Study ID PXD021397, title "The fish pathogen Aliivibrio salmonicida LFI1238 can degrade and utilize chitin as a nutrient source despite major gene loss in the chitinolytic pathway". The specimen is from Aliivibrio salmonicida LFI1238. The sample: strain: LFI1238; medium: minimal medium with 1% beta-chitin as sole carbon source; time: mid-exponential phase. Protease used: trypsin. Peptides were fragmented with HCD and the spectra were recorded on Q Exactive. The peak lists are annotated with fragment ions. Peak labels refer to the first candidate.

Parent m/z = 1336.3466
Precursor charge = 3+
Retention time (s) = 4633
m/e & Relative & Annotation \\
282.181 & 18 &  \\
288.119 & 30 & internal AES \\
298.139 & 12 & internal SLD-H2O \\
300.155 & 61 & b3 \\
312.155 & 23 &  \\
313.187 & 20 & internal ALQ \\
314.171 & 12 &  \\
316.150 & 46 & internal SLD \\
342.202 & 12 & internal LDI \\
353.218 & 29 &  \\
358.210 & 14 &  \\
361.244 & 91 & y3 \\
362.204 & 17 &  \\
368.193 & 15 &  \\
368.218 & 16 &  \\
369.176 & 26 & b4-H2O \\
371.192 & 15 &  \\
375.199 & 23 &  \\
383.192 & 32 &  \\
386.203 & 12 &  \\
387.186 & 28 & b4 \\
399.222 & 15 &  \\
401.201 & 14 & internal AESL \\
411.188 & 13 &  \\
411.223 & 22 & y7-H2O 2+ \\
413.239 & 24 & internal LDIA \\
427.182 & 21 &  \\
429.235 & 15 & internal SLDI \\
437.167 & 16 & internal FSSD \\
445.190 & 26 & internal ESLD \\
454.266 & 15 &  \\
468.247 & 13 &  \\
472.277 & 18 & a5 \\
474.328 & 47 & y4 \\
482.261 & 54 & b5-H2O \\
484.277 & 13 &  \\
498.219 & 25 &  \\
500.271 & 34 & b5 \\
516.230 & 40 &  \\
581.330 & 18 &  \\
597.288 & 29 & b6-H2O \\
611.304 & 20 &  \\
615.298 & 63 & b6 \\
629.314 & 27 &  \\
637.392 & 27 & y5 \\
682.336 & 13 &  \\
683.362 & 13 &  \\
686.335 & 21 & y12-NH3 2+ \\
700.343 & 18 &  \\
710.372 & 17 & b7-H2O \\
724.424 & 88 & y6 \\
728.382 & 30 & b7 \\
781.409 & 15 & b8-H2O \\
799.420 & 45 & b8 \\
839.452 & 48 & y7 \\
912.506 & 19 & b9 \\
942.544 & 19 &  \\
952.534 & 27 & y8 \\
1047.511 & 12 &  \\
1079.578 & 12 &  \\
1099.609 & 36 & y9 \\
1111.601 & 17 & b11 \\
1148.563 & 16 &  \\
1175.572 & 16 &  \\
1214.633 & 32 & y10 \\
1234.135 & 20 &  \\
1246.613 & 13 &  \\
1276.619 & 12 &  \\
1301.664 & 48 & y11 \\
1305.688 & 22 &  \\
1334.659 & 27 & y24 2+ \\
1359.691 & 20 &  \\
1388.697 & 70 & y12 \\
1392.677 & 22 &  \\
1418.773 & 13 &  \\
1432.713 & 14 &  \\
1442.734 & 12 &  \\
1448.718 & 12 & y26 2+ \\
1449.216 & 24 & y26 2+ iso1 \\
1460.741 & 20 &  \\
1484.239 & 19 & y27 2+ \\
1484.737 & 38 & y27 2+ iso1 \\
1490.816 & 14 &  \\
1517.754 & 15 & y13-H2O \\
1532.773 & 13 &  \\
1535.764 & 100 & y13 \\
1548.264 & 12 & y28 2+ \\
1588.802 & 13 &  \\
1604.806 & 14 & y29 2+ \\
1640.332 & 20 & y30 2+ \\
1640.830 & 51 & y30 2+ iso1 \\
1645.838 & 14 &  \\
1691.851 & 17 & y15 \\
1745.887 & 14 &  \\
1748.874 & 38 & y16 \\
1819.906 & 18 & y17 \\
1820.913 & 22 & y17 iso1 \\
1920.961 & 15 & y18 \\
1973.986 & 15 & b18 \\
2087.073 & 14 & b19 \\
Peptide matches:
* VAESLDIALQALDSDREFLTAGGVFSSDFIDSYITLK (secure)
PTMs: none
Calculated mass: 4006.0099 Da
Intensity explained: 68%
Source protein: Glutamine synthetase (glnA, B6EGQ9)
Residues: 411-447
Neutral mass: 4006.018 Da